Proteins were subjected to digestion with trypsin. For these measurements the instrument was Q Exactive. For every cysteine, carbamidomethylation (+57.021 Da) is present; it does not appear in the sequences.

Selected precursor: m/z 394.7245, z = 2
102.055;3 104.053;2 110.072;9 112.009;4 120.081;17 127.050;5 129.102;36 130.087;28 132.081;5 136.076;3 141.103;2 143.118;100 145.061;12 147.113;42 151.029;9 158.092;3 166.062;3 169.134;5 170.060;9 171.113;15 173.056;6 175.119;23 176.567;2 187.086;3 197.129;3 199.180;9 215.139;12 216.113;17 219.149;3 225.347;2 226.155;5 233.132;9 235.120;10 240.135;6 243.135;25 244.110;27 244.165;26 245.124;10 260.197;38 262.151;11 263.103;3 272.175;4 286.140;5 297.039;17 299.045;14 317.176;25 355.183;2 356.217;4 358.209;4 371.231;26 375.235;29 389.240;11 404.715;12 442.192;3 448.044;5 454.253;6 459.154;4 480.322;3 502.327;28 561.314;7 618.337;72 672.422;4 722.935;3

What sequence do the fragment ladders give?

Precursor at m/z 394.7245 and 2+, hence neutral mass 787.434 Da.

The y ladder begins at 19.018 (water plus a proton) and is read from the C-terminus:
y1 175.119: +156.101 = R
y2 262.151: +87.032 = S
y3 375.235: +113.084 = L/I
y4 561.314: +186.079 = W
y5 618.337: +57.023 = G
End of the y ladder to MH+: 170.10 = a gap that fits A + V, or G + L/I (order open)

From these steps alone: <gap 170.10>GWLSR. Leu and Ile weigh the same, so both are written L.

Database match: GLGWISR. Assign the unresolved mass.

170.10: GL, 170.106 by calculation
The whole peptide comes to 787.434 Da, against 787.434 measured.

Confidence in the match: confident
Matched peaks: 143.118 -> a2, 618.337 -> y5, 375.235 -> y3, 175.119 -> y1, 171.113 -> b2, 262.151 -> y2, 245.124 -> y2-NH3, 561.314 -> y4, 358.209 -> y3-NH3, 158.092 -> y1-NH3